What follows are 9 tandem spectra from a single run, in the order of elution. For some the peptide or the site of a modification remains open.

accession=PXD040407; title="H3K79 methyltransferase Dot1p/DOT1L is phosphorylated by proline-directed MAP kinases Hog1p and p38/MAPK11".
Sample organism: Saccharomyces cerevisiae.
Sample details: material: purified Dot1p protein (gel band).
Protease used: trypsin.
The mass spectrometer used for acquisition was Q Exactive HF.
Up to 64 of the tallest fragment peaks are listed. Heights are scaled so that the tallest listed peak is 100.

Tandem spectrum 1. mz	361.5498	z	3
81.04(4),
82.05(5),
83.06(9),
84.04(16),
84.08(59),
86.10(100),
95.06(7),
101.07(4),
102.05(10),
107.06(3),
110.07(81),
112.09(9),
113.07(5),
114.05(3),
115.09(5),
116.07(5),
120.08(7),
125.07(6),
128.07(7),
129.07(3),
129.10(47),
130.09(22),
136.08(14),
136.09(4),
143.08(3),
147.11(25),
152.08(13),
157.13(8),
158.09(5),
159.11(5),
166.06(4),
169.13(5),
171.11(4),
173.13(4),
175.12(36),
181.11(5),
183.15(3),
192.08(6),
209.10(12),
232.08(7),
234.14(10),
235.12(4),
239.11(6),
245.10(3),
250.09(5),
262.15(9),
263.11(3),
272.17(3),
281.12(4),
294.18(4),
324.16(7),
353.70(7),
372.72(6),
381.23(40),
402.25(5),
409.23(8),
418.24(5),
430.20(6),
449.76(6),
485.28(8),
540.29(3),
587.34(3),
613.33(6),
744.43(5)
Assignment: IAHPVRPHR
Reliability: moderate
Not ruled out: nothing close
Peak labels:
175.12	y1 +R
409.23	y3 +PH
381.23	y6++ +PVR
449.76	y7++ +H
485.28	y8++ +A
158.09	y1-NH3
744.43	y6-NH3
372.72	y6-NH3++
157.13	a2
181.11	internal AH-CO
209.10	internal AH
235.12	internal HP
86.10	imm(L/I)
110.07	imm(H)
112.09	imm(R-NH3)

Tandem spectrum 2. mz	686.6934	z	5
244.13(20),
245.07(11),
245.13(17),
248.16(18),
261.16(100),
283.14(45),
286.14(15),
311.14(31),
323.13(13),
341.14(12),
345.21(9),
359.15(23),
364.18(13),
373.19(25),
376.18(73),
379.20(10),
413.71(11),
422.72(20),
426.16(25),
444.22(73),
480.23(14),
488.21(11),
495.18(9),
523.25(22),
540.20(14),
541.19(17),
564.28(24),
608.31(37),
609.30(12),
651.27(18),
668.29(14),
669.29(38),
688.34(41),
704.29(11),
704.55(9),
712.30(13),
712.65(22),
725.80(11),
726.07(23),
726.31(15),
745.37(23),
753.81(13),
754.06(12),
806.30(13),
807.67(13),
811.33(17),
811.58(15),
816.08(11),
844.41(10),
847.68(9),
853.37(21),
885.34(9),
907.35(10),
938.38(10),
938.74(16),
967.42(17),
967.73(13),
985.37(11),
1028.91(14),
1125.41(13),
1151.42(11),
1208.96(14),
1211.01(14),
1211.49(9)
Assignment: GLDDESGPTHGNDSGNHRHNEEDDVHTQMTK
Reliability: strong
Not ruled out: nothing close
Formula: C135H205N47O57S
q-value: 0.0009
Source protein: ARS-binding factor 1 (ABF1, P14164)
Peak labels:
248.16	y2 +TK
379.20	y3 +M
608.31	y5 +TQ
745.37	y6 +H
373.19	y6++
422.72	y7++ +V
480.23	y8++ +D
1211.01	y21++
807.67	y21+++
853.37	y22+++ +H
967.42	y26+++
286.14	b3 +GLD
245.13	y4-H2O++
364.18	y6-H2O++
413.71	y7-H2O++

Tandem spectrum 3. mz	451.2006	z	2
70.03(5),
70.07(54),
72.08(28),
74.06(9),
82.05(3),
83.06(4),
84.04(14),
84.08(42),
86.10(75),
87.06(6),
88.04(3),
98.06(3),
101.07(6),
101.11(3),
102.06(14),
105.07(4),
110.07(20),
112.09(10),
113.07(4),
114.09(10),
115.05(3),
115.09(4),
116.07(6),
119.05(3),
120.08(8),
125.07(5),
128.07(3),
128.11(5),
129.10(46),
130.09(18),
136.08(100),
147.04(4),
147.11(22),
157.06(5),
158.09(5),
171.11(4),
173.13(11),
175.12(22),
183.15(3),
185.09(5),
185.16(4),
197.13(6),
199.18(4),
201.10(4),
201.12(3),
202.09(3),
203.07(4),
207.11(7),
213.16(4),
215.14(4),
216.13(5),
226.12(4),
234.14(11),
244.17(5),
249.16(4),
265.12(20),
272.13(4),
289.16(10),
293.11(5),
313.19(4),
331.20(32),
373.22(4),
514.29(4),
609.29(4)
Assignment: YEYDPSK
Reliability: weak
Not ruled out: nothing close
Peak labels:
147.11	y1 +K
234.14	y2 +S
331.20	y3 +P
609.29	y5 +YD
293.11	b2 +YE
129.10	y1-H2O
130.09	y1-NH3
216.13	y2-H2O
313.19	y3-H2O
265.12	a2
70.07	imm(P)
84.04	imm(E-H2O)
84.08	imm(K-NH3)
88.04	imm(D)
101.11	imm(K)
102.06	imm(E)
136.08	imm(Y)

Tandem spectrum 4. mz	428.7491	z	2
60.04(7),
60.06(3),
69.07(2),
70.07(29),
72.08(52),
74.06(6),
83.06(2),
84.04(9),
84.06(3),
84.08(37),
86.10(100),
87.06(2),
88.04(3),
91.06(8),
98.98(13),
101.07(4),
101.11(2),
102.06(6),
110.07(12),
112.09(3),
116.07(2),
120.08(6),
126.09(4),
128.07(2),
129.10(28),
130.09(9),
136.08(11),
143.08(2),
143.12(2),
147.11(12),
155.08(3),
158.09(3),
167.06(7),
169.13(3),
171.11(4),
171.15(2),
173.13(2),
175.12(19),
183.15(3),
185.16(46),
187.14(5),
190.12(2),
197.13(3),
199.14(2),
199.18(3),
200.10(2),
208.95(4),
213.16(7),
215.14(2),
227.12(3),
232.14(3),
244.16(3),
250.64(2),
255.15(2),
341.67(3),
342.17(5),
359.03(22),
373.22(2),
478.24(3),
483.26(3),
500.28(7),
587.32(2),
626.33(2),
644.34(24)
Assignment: VIGSPVER
Reliability: weak
Not ruled out: nothing close
Peak labels:
175.12	y1 +R
500.28	y4 +PVE
250.64	y4++
587.32	y5 +S
644.34	y6 +G
213.16	b2 +VI
158.09	y1-NH3
483.26	y4-NH3
626.33	y6-H2O
185.16	a2
143.12	internal IG-CO
169.13	internal PV-CO
171.11	internal IG
197.13	internal PV
60.04	imm(S)
70.07	imm(P)
72.08	imm(V)
84.04	imm(E-H2O)
86.10	imm(L/I)
102.06	imm(E)
112.09	imm(R-NH3)

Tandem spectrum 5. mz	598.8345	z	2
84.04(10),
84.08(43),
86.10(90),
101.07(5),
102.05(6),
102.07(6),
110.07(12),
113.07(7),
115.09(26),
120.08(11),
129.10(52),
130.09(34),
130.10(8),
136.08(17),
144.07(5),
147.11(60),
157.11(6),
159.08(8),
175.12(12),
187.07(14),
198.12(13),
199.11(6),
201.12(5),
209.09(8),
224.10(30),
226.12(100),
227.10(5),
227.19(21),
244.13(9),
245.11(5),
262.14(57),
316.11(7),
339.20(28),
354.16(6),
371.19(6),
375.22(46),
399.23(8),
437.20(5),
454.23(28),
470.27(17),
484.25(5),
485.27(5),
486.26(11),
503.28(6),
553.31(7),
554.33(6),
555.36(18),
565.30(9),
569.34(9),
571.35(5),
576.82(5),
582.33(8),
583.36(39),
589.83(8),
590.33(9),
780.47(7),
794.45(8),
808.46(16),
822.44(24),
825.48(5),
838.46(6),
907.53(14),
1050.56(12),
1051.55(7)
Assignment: none found

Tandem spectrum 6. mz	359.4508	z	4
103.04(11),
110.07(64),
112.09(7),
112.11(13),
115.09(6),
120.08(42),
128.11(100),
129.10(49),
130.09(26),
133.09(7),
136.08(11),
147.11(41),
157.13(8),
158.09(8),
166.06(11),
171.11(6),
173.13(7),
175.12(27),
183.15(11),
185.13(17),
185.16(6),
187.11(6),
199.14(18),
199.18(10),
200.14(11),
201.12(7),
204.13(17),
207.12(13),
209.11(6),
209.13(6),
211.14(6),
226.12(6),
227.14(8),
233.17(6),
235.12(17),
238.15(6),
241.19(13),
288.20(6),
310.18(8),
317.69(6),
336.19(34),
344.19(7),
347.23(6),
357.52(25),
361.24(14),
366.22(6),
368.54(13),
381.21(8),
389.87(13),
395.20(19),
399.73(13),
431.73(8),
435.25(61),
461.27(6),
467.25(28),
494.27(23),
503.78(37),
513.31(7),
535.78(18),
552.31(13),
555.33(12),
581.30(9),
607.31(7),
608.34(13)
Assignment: no reliable match

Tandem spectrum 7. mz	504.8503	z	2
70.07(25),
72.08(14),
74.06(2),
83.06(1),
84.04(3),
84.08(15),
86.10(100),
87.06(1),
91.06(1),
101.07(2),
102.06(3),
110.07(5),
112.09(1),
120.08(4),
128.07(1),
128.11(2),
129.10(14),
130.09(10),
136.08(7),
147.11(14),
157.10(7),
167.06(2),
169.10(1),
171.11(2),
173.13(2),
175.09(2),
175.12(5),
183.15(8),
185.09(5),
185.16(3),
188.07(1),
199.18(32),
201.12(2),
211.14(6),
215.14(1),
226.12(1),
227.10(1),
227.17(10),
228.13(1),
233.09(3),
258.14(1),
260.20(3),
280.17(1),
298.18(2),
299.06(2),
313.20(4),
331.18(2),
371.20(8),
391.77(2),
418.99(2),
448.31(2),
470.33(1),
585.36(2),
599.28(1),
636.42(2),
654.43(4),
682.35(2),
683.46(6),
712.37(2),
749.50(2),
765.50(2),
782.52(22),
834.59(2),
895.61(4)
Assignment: IIVGRPLLK
Reliability: strong
Not ruled out: nothing close
Formula: C48H89N13O10
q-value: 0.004
Source protein: Ubiquitin carboxyl-terminal hydrolase 9 (UBP9, P39967)
Peak labels:
147.11	y1 +K
260.20	y2 +L
470.33	y4 +PL
683.46	y6 +GR
782.52	y7 +V
391.77	y7++
895.61	y8 +I
448.31	y8++
227.17	b2 +II
636.42	b6
749.50	b7 +L
129.10	y1-H2O
130.09	y1-NH3
765.50	y7-NH3
199.18	a2
157.10	internal VG
183.15	internal PL-CO
211.14	internal PL
313.20	internal VGR
70.07	imm(P)
72.08	imm(V)
84.08	imm(K-NH3)
86.10	imm(L/I)
112.09	imm(R-NH3)

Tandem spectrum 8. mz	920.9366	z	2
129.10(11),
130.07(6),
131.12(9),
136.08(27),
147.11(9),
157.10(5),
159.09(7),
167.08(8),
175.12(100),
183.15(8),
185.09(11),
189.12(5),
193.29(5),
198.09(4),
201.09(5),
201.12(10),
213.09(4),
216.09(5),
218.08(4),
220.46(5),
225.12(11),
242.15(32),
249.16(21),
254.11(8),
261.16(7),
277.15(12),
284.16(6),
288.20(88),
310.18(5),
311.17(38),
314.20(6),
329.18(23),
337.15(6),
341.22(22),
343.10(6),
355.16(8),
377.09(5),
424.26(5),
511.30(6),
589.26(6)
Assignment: no peptide assigned

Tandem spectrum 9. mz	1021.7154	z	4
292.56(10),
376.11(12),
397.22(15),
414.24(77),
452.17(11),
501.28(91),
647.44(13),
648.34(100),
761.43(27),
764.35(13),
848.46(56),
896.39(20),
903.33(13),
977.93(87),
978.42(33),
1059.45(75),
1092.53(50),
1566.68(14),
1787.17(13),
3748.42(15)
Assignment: YDLKEDSVSWTHSGGEYYISTVMEDVDESLFSPAAR
Reliability: strong
Not ruled out: nothing close
Formula: C180H263N43O64S
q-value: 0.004
Source protein: Histone-lysine N-methyltransferase, H3 lysine-79 specific (DOT1, Q04089)
Peak labels:
414.24	y4
501.28	y5 +S
648.34	y6 +F
761.43	y7 +L
848.46	y8 +S
1092.53	y10 +DE
1566.68	y14
764.35	b6
896.39	b16++
977.93	b17++ +Y
1059.45	b18++ +Y
397.22	y4-NH3